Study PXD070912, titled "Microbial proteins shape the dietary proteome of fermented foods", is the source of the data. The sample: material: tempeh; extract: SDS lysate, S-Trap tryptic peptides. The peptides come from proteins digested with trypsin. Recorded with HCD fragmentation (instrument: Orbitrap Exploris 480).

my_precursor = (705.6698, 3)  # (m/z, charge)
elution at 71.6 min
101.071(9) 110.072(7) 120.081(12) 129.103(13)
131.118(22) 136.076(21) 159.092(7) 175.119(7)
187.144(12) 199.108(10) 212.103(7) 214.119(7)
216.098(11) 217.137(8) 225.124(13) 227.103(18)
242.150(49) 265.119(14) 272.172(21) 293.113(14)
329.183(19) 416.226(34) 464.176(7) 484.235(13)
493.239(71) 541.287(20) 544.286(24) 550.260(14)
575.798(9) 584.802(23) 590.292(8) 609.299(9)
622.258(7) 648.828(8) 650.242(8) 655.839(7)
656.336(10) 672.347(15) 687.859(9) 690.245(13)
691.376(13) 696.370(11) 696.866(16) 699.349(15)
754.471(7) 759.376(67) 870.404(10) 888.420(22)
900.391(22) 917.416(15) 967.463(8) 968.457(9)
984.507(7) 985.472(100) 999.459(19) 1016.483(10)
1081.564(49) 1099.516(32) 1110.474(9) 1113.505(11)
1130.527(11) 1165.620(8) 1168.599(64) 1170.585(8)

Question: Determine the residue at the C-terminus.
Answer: The residue is arginine (R).

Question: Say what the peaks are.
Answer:
- 175.119: y1 +R
- 272.172: y2 +P
- 416.226: y4 +GS
- 544.286: y5 +Q
- 672.347: y6 +Q
- 759.376: y7 +S
- 888.420: y8 +E
- 985.472: y9 +P
- 493.239: y9^2
- 1099.516: y10 +N
- 550.260: y10^2
- 656.336: y12^2 +LV
- 293.113: b2 +YE
- 464.176: b4 +GN
- 917.416: b8
- 1016.483: b9 +V
- 1130.527: b10 +N
- 870.404: y8-H2O
- 967.463: y9-H2O
- 484.235: y9-H2O^2
- 900.391: b8-NH3
- 999.459: b9-NH3
- 1113.505: b10-NH3
- 265.119: a2
- 199.108: internal PE-CO
- 212.103: internal NP
- 214.119: internal VN
- 216.098: internal SQ
- 227.103: internal PE
- 101.071: immonium Q
- 136.076: immonium Y
- 159.092: immonium W

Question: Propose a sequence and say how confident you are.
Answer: YEGNWGPLVNPESQQGSPR, firm, 99%

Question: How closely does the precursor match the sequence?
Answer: A theoretical m/z of 705.6679 puts the error at +2.8 ppm.